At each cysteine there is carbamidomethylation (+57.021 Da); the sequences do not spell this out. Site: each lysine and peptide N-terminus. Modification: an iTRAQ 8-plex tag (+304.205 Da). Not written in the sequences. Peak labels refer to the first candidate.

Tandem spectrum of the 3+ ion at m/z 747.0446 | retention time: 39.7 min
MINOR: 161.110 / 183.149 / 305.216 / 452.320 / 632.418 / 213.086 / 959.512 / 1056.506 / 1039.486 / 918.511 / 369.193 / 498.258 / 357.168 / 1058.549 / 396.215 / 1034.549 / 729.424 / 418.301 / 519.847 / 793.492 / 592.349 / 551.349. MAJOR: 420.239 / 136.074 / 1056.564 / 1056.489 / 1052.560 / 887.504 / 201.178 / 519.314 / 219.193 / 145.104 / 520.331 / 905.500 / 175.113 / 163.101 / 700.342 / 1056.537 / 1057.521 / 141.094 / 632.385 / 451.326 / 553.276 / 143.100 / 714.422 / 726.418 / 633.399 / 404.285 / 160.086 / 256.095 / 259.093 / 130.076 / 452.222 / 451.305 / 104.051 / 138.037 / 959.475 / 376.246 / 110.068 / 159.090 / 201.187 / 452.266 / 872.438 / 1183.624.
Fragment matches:
104.051 → M immonium
136.074 → Y immonium
305.216 → tag ion
420.239 → b1
452.222 → y4
519.314 → b2
553.276 → y5
632.385 → b3
700.342 → y6
872.438 → y8
905.500 → b6
959.475 → y9
1034.549 → b7-H2O
1039.486 → y10-NH3
1052.560 → b7
1056.506 → y10
Proposed sequence: DVLDGTFMPSTAFTGGYR
P(correct): 99%
PTMs: only the fixed ones
Elemental formula: C93[13C]7H151N24[15N]O31S
Monoisotopic mass: 2238.0934 Da
Error: +8.3 ppm
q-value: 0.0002
Precursor neutral mass: 2238.112 Da
Residues the ladder does not order: D4-T6, T11-A12, G15-R18

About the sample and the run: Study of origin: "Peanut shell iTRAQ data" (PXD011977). Sample: Arachis hypogaea. The sample: run type: fraction series; material: shell; extract: high-pH reversed-phase peptide fraction; itraq channels: mixed treatment conditions. The peptides come from proteins digested with trypsin. Instrument used: TripleTOF 5600.